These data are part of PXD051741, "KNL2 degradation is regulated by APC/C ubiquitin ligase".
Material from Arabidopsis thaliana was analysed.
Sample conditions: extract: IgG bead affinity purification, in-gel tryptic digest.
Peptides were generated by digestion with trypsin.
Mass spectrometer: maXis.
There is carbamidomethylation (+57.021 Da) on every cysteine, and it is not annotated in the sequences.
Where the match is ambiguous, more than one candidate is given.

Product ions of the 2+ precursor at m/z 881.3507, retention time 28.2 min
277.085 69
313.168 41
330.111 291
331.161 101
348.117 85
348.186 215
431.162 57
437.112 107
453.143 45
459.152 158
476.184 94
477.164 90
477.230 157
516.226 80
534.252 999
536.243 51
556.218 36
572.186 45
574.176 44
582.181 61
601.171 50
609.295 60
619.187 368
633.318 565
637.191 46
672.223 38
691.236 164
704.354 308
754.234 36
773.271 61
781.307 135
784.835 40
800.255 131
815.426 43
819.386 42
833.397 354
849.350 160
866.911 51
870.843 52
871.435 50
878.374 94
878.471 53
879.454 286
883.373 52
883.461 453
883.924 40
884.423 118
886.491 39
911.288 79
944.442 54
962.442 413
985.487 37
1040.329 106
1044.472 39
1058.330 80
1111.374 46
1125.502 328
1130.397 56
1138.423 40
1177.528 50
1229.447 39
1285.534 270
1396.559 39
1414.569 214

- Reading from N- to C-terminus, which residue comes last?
  Lysine [K].

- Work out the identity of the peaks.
  y3 348.19, y4 477.23, y5 534.25, y6 633.32, y7 704.35, y8 833.40, y9 962.44, y10 1125.50, y11 1285.53, y12 1414.57, y13++ 781.31, b3 348.12, b4 477.16, b5 637.19, b6 800.26, b8 1058.33, y3-NH3 331.16, y12-H2O 1396.56, b3-H2O 330.11, b4-H2O 459.15, b5-H2O 619.19, b7-H2O 911.29, b8-H2O 1040.33, b9-H2O 1111.37, p-CH4SO++ 849.35, int(M[Oxidation]E) 277.09, int(M[Oxidation]EC) 437.11, int(ECY) 453.14, int(ECYE) 582.18

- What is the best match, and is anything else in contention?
  EAM[Oxidation]ECYEEAVGENSK (confidence 99%)